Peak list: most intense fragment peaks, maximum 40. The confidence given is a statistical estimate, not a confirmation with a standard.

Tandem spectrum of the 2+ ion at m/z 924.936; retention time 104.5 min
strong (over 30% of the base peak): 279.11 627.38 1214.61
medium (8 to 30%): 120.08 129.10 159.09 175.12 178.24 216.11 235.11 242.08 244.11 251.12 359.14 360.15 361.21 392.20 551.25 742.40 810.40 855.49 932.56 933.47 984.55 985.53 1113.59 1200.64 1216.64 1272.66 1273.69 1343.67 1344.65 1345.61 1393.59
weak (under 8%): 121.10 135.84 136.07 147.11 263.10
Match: GWDFETEEIDPELLR (very high)
Mods: none
Elemental formula: C83H121N19O29
Cleavages seen: 9 of 14
Peak annotations:
mz,ion
120.08,imm F
159.09,imm W
216.11,a2
244.11,b2
359.14,b3
627.38,y5
742.40,y6
855.49,y7
984.55,y8
1113.59,y9
1214.61,y10
1343.67,y11

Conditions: The sample: organism: Saccharomyces cerevisiae. Protease: trypsin. Fragmentation | HCD.